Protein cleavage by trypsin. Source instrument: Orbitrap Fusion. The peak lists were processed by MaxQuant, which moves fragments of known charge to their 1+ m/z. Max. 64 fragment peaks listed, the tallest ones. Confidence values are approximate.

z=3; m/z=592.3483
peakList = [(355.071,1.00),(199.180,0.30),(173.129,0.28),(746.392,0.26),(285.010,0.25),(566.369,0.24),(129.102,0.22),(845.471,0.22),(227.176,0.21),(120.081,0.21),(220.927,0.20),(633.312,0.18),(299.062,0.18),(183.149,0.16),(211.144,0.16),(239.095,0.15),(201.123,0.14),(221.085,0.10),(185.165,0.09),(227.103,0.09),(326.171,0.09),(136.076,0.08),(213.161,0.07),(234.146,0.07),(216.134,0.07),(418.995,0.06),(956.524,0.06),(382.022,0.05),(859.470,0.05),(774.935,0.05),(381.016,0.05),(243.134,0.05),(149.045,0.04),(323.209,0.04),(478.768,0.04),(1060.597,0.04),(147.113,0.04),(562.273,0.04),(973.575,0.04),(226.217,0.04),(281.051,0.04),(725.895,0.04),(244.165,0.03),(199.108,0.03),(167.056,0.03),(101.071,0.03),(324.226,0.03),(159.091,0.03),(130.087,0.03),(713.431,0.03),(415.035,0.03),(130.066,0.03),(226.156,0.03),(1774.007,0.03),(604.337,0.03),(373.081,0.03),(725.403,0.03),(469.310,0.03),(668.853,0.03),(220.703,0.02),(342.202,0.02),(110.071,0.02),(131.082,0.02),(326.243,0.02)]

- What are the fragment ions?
  - y1, 147.113
- y2, 234.146
- y8, 845.471
- y9, 973.575
- y10, 1060.597
- y11++, 604.337
- y12++, 668.853
- y13++, 725.403
- y14++, 774.935
- b2, 227.176
- b3, 326.243
- y1-H2O, 129.102
- y1-NH3, 130.087
- y2-H2O, 216.134
- y9-NH3++, 478.768
- a2, 199.180
- internal VLE, 342.202
- imm F, 120.081

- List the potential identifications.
  1. LLVLEFSKPSSNLLSK (secure, 99%)

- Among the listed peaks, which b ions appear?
  b2 and b3.

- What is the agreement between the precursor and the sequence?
  The error is -0.5 ppm, given a calculated m/z of 592.3486.

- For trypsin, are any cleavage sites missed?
  No, none.

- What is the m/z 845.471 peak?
  Identity of m/z 845.471: y8 - the last 8 residues (PSSNLLSK), charge 1+.